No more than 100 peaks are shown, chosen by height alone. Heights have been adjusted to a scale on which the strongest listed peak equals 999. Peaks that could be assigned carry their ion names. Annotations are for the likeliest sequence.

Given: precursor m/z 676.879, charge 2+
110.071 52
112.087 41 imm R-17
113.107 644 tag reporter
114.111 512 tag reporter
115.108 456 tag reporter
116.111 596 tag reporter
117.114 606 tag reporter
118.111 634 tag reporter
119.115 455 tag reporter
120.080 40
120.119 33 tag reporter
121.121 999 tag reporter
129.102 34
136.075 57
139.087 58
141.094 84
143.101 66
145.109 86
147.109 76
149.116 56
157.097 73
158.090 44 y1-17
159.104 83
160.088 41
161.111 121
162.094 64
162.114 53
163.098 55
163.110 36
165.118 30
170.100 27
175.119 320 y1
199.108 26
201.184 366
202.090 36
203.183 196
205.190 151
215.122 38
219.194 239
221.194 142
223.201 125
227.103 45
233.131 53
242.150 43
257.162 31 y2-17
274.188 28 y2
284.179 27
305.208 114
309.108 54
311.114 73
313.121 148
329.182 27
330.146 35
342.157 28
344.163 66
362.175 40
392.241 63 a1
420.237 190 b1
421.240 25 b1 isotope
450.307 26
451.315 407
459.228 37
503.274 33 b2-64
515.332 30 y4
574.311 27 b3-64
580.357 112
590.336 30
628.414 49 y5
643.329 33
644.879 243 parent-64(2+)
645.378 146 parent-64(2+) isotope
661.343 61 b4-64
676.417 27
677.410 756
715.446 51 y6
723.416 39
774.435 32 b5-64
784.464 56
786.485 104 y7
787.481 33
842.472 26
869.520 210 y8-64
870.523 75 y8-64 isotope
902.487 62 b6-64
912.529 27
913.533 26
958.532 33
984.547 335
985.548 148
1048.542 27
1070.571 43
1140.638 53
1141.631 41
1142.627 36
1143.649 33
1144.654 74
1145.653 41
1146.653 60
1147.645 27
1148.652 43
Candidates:
1. (itraq8)-DM(ox)ASIQLVR (confidence 0.99)
Elemental formula: C50[13C]7H101N16[15N]O18S
Share of listed intensity explained: 54%
Bonds covered: 7 of 8
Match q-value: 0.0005
Species: Phaeodactylum tricornutum
Observed mass: 1351.743 Da
Residues the ladder does not order: Q6-L7

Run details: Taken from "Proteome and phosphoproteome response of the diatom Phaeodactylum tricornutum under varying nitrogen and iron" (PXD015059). Organism of origin: Phaeodactylum tricornutum. Conditions of this sample: material: cells. Peptides were generated by digestion with trypsin. Spectra were acquired on LTQ Orbitrap Velos.